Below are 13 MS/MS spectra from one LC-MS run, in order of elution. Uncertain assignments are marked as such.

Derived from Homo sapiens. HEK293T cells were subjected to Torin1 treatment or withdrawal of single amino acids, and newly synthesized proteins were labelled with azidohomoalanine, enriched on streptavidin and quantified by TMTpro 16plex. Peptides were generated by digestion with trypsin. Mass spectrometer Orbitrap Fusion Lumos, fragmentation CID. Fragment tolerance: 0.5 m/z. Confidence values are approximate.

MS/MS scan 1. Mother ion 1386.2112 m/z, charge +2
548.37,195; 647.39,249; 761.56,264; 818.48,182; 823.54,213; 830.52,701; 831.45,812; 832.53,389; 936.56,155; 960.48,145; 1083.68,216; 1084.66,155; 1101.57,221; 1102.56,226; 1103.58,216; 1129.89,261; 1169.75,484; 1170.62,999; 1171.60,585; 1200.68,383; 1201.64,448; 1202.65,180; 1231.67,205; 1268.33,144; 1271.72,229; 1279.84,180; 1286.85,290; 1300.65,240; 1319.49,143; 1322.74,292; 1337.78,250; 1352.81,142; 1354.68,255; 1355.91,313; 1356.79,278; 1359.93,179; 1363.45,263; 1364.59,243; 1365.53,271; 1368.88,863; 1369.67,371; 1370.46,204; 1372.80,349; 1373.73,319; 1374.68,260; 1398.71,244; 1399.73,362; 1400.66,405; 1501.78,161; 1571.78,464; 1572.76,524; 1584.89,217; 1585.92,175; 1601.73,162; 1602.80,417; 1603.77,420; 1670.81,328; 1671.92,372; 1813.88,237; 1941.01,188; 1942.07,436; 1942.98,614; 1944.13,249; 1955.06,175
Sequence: (+304.21)-DGAVNGPSVVGDQ(+0.98)TPIEPQTSIER (confidence 55%); else (+304.21)-DGAVNGPSVVGDQTPIEPQ(+0.98)TSIER (confidence 30%)
Same sequence; the site is what is uncertain.
Matched peaks (first sequence):
830.52: y7
1169.75: y10 +PIE
1399.73: y12 +Q(+0.98)T
1571.78: y14 +GD
1670.81: y15 +V
548.37: b3 +(+304.21)-DGA
647.39: b4 +V
761.56: b5 +N
818.48: b6 +G
1101.57: b9 +PSV
1200.68: b10 +V
1372.80: b12 +GD
1501.78: b13 +Q(+0.98)
1602.80: b14 +T
1942.07: b17 +PIE
1083.68: b9-H2O
1354.68: b12-H2O
1584.89: b14-H2O
1373.73: b12 M+1
1572.76: y14 M+1
1585.92: b14-H2O M+1
1603.77: b14 M+1
1942.98: b17 M+1

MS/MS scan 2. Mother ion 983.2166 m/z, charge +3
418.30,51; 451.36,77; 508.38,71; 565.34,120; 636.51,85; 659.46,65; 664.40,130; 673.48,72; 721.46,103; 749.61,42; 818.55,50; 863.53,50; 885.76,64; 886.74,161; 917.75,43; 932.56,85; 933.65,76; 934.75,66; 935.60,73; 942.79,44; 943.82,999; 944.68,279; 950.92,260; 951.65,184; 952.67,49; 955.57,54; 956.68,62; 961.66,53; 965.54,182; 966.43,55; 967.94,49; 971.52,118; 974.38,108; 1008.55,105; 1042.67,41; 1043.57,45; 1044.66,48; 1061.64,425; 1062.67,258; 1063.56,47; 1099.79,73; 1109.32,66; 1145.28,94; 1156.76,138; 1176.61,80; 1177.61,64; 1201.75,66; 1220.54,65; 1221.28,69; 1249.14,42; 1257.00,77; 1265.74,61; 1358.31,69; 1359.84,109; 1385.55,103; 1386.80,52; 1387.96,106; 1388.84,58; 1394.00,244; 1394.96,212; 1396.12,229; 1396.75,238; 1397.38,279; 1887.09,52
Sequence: (+304.21)-LQIASDENYK(+304.21)DPTN(+0.98)LQGK(+304.21) (confidence 40%); else (+304.21)-LQIASDEN(+0.98)YK(+304.21)DPTNLQGK(+304.21) (confidence 35%)
Same sequence; the site is what is uncertain.
Matched peaks (first sequence):
451.36: y1 +K(+304.21)
508.38: y2 +G
636.51: y3 +Q
749.61: y4 +L
965.54: y6 +TN(+0.98)
1887.09: y11
1008.55: y12^2 +E
1145.28: y15^2 +ASD
1201.75: y16^2 +I
1265.74: y17^2 +Q
418.30: b1 +(+304.21)-L
659.46: b3 +QI
932.56: b6 +ASD
1061.64: b7 +E
943.82: b11^2
1042.67: b13^2 +PT
1156.76: b15^2 +N(+0.98)L
1220.54: b16^2 +Q
1249.14: b17^2 +G
1043.57: b7-H2O
966.43: y6 M+1

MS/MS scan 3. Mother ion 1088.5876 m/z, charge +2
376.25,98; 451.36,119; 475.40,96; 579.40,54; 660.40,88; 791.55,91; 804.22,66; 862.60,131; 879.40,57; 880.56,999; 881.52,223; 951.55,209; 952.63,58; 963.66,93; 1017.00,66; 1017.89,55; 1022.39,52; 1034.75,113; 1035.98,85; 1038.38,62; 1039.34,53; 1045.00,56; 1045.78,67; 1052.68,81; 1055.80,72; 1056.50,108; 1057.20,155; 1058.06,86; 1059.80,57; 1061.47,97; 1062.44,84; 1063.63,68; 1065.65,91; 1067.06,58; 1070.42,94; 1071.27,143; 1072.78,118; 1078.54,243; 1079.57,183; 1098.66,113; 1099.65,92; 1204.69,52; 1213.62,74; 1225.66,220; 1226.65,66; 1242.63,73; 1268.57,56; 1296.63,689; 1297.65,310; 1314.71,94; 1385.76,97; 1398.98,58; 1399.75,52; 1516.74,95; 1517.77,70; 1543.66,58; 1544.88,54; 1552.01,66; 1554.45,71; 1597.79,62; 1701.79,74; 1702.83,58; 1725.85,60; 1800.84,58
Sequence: (+304.21)-AVGQMATDFAPGFQK(+304.21) (confidence 99%)
Theoretical neutral mass: 2175.1644 Da
Intensity explained: 64%
Protein match: Importin-5 (IPO5, O00410)
Matched peaks:
451.36: y1 +K(+304.21)
579.40: y2 +Q
880.56: y5 +PGF
951.55: y6 +A
1098.66: y7 +F
1213.62: y8 +D
1314.71: y9 +T
1385.76: y10 +A
1516.74: y11 +M
1701.79: y13 +GQ
1800.84: y14 +V
376.25: b1 +(+304.21)-A
475.40: b2 +V
660.40: b4 +GQ
791.55: b5 +M
862.60: b6 +A
963.66: b7 +T
1078.54: b8 +D
1225.66: b9 +F
1296.63: b10 +A
1597.79: b13 +PGF
1725.85: b14 +Q
1061.47: b8-NH3
881.52: y5 M+1
952.63: y6 M+1
1099.65: y7 M+1
1226.65: b9 M+1
1297.65: b10 M+1
1517.77: y11 M+1
1702.83: y13 M+1

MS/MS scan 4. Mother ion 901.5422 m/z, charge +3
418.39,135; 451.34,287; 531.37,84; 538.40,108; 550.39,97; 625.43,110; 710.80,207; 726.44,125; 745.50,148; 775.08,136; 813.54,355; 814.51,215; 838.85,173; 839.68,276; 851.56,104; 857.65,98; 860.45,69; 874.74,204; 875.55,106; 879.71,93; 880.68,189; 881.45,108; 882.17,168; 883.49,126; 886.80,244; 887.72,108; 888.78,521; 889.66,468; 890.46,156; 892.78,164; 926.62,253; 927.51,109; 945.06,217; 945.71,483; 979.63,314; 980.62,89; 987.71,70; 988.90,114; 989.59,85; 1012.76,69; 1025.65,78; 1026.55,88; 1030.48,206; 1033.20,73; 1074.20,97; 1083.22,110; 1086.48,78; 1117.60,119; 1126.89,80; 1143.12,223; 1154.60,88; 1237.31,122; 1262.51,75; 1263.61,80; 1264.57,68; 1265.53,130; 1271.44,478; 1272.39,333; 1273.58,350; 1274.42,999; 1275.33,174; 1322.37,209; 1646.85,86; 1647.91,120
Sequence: (+304.21)-IIVDELK(+304.21)Q(+0.98)EVISTSSK(+304.21) (confidence 80%); else (+304.21)-IIVDELK(+304.21)QEVISTSSK(+304.21) picked at isotope +1 (confidence 10%)
The 1 Da shift has two readings: isotope or deamidation.
Protein match: Small ribosomal subunit protein RACK1 (RACK1, P63244)
Matched peaks (first sequence):
451.34: y1 +K(+304.21)
538.40: y2 +S
625.43: y3 +S
726.44: y4 +T
813.54: y5 +S
926.62: y6 +I
1025.65: y7 +V
1154.60: y8 +E
979.63: y12^2
1086.48: y14^2 +VD
1143.12: y15^2 +I
418.39: b1 +(+304.21)-I
531.37: b2 +I
745.50: b4 +VD
874.74: b5 +E
987.71: b6 +L
710.80: b7^2 +K(+304.21)
775.08: b8^2 +Q(+0.98)
839.68: b9^2 +E
888.78: b10^2 +V
945.71: b11^2 +I
989.59: b12^2 +S
1083.22: b14^2 +TS
1126.89: b15^2 +S
1074.20: b14-H2O^2
814.51: y5 M+1
875.55: b5 M+1
927.51: y6 M+1

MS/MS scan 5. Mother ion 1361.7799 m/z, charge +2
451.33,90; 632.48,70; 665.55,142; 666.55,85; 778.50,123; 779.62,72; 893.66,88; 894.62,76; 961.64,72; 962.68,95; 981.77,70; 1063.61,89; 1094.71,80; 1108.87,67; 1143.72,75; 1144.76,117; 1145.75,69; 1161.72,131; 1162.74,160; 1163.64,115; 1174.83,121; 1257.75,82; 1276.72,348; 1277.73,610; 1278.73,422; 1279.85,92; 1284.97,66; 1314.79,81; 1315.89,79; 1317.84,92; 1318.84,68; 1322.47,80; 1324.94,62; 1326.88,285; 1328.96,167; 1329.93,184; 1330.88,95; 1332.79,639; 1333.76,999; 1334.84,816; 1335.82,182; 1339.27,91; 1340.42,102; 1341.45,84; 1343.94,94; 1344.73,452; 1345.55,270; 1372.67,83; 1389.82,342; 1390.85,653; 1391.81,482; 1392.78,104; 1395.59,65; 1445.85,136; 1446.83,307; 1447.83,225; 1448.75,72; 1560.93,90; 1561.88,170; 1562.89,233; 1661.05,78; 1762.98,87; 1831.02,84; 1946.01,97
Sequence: (+304.21)-TILSNQTVDIPENVDITLK(+304.21) picked at isotope +1 (confidence 55%); else (+304.21)-TILSNQ(+0.98)TVDIPENVDITLK(+304.21) (confidence 15%); else (+304.21)-TILSN(+0.98)QTVDIPENVDITLK(+304.21) (confidence 10%)
Protein match: Large ribosomal subunit protein uL6 (RPL9, P32969)
Matched peaks (first sequence):
451.33: y1 +K(+304.21)
665.55: y3 +TL
778.50: y4 +I
893.66: y5 +D
1332.79: y9
1445.85: y10 +I
1560.93: y11 +D
632.48: b3 +(+304.21)-TIL
961.64: b6 +SNQ
1161.72: b8 +TV
1276.72: b9 +D
1389.82: b10 +I
1314.79: y9-H2O
1143.72: b8-H2O
1144.76: b8-NH3
779.62: y4 M+1
1145.75: b8-NH3 M+1
1315.89: y9-H2O M+1

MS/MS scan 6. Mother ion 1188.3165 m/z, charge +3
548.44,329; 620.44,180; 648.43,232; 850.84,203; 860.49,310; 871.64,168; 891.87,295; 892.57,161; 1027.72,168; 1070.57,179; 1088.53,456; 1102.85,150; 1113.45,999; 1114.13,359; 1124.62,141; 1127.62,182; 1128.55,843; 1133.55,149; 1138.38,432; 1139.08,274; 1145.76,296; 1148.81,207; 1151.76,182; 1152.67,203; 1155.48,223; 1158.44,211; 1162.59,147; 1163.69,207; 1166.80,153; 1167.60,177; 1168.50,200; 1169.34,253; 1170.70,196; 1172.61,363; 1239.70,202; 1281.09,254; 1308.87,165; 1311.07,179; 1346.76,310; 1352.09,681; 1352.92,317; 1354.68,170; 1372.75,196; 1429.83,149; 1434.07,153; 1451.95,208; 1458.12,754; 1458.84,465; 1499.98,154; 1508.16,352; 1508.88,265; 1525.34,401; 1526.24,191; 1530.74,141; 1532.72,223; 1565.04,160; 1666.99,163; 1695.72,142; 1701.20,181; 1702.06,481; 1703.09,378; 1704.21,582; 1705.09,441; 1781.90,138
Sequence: (+304.21)-ETLPDSGFSANIEDIN(+0.98)EADLVRPLLPK(+304.21) (confidence 60%); else (+304.21)-ETLPDSGFSAN(+0.98)IEDINEADLVRPLLPK(+304.21) (confidence 25%)
Same sequence; the site is what is uncertain.
Protein match: Protein SON (SON, P18583)
Matched peaks (first sequence):
548.44: y2 +PK(+304.21)
871.64: y5 +PLL
1027.72: y6 +R
1239.70: y8 +LV
1354.68: y9 +D
891.87: y13^2
1070.57: y16^2 +IED
1127.62: y17^2 +N
1308.87: y21^2
1352.09: y22^2 +S
1458.12: y24^2 +PD
648.43: b3 +(+304.21)-ETL
860.49: b5 +PD
1151.76: b8 +SGF
1162.59: b19^2
1346.76: b22^2 +LVR
1451.95: b24^2 +PL
1508.16: b25^2 +L
1133.55: b8-H2O
620.44: a3 or y8^2

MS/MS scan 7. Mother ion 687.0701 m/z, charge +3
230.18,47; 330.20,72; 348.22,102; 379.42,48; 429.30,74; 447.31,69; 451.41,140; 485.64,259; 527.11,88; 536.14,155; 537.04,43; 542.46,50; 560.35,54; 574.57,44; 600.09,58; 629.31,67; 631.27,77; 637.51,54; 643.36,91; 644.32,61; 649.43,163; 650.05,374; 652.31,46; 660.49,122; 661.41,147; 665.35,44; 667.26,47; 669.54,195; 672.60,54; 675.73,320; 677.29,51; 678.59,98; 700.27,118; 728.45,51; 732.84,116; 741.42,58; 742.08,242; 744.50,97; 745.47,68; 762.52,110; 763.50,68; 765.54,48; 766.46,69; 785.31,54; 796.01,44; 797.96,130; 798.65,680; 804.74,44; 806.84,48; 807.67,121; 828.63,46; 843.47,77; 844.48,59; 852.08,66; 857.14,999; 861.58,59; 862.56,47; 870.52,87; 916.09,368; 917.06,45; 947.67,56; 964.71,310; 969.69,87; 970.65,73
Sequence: (+304.21)-LLEPLVTQVTTLVNTN (confidence 90%)
Theoretical neutral mass: 2058.1897 Da
Intensity explained: 25%
Protein match: Catenin alpha-1 (CTNNA1, P35221)
Matched peaks:
348.22: y3 +NTN
447.31: y4 +V
560.35: y5 +L
661.41: y6 +T
762.52: y7 +T
861.58: y8 +V
660.49: b3 +(+304.21)-LLE
870.52: b5 +PL
969.69: b6 +V
536.14: b7^2 +T
600.09: b8^2 +Q
649.43: b9^2 +V
700.27: b10^2 +T
330.20: y3-H2O
429.30: y4-H2O
643.36: y6-H2O
744.50: y7-H2O
843.47: y8-H2O
797.96: b12-H2O^2
763.50: y7 M+1

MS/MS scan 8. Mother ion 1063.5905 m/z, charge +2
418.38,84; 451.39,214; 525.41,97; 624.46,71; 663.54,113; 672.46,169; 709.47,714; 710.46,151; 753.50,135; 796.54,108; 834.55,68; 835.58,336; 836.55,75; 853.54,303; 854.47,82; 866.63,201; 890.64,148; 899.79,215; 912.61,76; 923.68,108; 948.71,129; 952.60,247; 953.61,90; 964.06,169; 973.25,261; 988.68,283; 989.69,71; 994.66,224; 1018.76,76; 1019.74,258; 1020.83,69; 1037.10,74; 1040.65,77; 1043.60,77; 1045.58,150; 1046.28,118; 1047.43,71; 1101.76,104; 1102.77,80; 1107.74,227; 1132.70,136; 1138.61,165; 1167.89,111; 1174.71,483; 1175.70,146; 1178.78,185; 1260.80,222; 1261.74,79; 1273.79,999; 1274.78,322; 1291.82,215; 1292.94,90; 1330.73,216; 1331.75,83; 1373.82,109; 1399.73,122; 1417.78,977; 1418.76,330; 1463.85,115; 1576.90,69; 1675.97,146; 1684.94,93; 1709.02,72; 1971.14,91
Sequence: (+304.21)-LLNETLGEVGSPGLLFY (confidence 99%)
Theoretical neutral mass: 2125.1632 Da
Intensity explained: 54%
Protein match: Importin-4 (IPO4, Q8TEX9)
Matched peaks:
709.47: y6
796.54: y7 +S
853.54: y8 +G
952.60: y9 +V
1138.61: y11 +GE
1709.02: y16
418.38: b1 +(+304.21)-L
988.68: b6
1045.58: b7 +G
1174.71: b8 +E
1273.79: b9 +V
1330.73: b10 +G
1417.78: b11 +S
1684.94: b14 +PGL
1463.85: y14-H2O
1399.73: b11-H2O
710.46: y6 M+1
854.47: y8 M+1
953.61: y9 M+1
989.69: b6 M+1
1175.70: b8 M+1
1274.78: b9 M+1
1331.75: b10 M+1
1418.76: b11 M+1

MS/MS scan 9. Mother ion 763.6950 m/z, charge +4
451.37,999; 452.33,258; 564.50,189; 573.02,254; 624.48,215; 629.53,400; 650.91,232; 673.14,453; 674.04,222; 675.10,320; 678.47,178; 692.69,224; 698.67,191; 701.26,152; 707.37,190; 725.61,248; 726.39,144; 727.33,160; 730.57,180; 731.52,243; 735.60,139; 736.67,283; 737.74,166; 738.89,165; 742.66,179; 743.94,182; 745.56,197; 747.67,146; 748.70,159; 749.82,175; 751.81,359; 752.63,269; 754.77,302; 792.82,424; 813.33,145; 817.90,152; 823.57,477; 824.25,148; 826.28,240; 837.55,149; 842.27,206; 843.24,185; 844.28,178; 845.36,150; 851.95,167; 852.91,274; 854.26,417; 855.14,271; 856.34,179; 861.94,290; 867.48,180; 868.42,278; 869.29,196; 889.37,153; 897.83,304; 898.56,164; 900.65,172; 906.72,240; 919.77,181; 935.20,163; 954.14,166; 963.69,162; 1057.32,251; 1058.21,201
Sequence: (+304.21)-LIAELGQDLSGSITSDLILENIK(+304.21) picked at isotope +1 (confidence 80%)
Matched peaks:
451.37: y1 +K(+304.21)
564.50: y2 +I
678.47: y3 +N
675.10: y9^2
854.26: y13^2
897.83: y14^2 +S
954.14: y15^2 +L
731.52: b4
629.53: b9^2
673.14: b10^2 +S
851.95: b14^2
452.33: y1 M+1

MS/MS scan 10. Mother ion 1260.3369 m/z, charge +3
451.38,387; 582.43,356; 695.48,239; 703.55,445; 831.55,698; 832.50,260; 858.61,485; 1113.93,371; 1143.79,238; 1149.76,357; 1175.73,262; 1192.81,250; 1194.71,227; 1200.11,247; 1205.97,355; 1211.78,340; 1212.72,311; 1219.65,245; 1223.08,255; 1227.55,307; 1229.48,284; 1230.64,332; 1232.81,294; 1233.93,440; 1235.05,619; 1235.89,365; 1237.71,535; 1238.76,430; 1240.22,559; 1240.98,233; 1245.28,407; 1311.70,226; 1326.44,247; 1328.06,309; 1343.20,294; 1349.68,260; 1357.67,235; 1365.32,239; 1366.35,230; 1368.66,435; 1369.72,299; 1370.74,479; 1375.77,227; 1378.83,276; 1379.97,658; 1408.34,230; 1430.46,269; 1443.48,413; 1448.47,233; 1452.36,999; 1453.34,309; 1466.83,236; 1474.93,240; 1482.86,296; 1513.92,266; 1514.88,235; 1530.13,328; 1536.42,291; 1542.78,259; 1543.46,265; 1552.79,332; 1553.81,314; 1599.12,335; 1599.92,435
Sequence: (+304.21)-DALVQPLTSQGVDGVQ(+0.98)DVVALMDTYYLMK(+304.21) (confidence 45%); else (+304.21)-DALVQPLTSQ(+0.98)GVDGVQDVVALMDTYYLMK(+304.21) (confidence 20%); else (+304.21)-DALVQ(+0.98)PLTSQGVDGVQDVVALMDTYYLMK(+304.21) (confidence 15%); else (+304.21)-DALVQPLTSQGVDGVQDVVALMDTYYLMK(+304.21) picked at isotope +1 (confidence 5%)
The 1 Da shift has two readings: isotope or deamidation.
Protein match: Replication factor C subunit 1 (RFC1, P35251)
Matched peaks (first sequence):
451.38: y1 +K(+304.21)
582.43: y2 +M
695.48: y3 +L
858.61: y4 +Y
1237.71: y7 +DTY
1368.66: y8 +M
1552.79: y10 +AL
1211.78: y19^2
1474.93: y24^2
703.55: b4
831.55: b5 +Q
1357.67: b10
1513.92: b12 +GV
1149.76: b20^2
1379.97: b24^2
1542.78: b26^2 +YY
1219.65: y7-H2O
1370.74: b24-H2O^2
1452.36: b25-H2O^2
832.50: b5 M+1
1238.76: y7 M+1
1514.88: b12 M+1
1553.81: y10 M+1

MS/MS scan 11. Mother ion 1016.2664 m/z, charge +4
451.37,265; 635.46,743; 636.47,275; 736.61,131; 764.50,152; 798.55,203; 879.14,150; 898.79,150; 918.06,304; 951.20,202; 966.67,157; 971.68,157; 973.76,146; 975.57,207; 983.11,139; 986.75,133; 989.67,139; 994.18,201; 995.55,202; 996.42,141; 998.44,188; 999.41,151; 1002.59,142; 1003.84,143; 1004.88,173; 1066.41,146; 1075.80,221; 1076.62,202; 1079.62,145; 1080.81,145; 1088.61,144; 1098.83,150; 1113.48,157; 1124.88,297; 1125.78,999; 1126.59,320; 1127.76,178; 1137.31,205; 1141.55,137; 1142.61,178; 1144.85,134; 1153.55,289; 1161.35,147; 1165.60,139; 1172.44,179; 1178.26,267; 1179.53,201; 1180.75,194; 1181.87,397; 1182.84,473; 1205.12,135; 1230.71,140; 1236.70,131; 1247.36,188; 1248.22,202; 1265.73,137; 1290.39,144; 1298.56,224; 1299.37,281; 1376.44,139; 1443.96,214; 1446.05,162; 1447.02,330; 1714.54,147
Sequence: (+304.21)-QENHFVEGLLYSLDEAVIMTGVMTDEAEPSK(+304.21) picked at isotope +1 (confidence 85%)
Theoretical neutral mass: 4060.0306 Da
Intensity explained: 22%
Protein match: Delta(24)-sterol reductase (DHCR24, Q15392)
Matched peaks:
451.37: y1 +K(+304.21)
635.46: y3 +PS
764.50: y4 +E
1079.62: y7 +DEA
736.61: b10^2
918.06: b13^2 +YSL
975.57: b14^2 +D
1075.80: b16^2 +EA
1181.87: b18^2 +VI
1247.36: b19^2 +M
636.47: y3 M+1

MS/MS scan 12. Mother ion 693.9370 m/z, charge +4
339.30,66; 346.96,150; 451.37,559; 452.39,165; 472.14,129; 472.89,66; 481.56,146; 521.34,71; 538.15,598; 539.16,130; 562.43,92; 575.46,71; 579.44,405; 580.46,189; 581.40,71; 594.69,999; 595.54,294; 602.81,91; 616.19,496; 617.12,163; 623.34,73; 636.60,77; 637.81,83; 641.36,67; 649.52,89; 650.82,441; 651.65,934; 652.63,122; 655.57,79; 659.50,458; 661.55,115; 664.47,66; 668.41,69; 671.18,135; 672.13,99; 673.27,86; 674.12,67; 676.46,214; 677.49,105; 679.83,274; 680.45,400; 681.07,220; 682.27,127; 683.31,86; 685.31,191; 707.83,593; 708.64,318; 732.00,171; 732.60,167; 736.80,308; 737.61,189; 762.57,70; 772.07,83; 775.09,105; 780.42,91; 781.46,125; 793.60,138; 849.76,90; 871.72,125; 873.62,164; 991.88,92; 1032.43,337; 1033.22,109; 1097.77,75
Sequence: (+304.21)-Q(+0.98)ISQSILLLLQPLQTVIQK(+304.21) (confidence 35%); else (+304.21)-QISQ(+0.98)SILLLLQPLQTVIQK(+304.21) (confidence 20%); else (+304.21)-QISQSILLLLQPLQTVIQK(+304.21) picked at isotope +1 (confidence 20%); else (+304.21)-QISQSILLLLQ(+0.98)PLQTVIQK(+304.21) (confidence 5%)
Protein match: Glomulin (GLMN, Q92990)
Matched peaks (first sequence):
451.37: y1 +K(+304.21)
579.44: y2 +Q
346.96: y3^2 +I
679.83: y9^2
736.80: y10^2 +L
849.76: y12^2 +LL
762.57: b4
651.65: b9^2
707.83: b10^2 +L
772.07: b11^2 +Q
991.88: b15^2
1097.77: b17^2 +VI
562.43: y2-NH3
1032.43: b16-H2O^2
452.39: y1 M+1
580.46: y2 M+1

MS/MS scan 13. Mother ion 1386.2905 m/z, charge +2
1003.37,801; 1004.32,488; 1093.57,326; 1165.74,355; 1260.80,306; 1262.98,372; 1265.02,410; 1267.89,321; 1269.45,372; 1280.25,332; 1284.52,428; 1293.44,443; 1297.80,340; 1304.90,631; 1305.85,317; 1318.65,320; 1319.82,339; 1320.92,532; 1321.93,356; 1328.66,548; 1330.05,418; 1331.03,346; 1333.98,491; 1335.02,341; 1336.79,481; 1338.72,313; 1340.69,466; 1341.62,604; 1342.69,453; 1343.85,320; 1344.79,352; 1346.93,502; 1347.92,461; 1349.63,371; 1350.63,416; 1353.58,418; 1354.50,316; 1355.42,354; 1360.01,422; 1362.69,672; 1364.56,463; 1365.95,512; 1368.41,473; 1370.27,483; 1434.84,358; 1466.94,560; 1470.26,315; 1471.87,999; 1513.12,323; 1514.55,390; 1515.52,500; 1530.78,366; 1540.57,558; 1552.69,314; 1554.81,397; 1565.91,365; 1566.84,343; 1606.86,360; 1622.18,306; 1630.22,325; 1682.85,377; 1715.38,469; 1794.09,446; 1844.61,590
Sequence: (+304.21)-SAAILEYLTAEVLELAGNASK(+304.21) (confidence 55%)
Matched peaks:
1093.57: y8
1434.84: y11 +EVL
1606.86: y13 +TA
1165.74: b8
1466.94: b11 +TAE
1565.91: b12 +V
1566.84: b12 M+1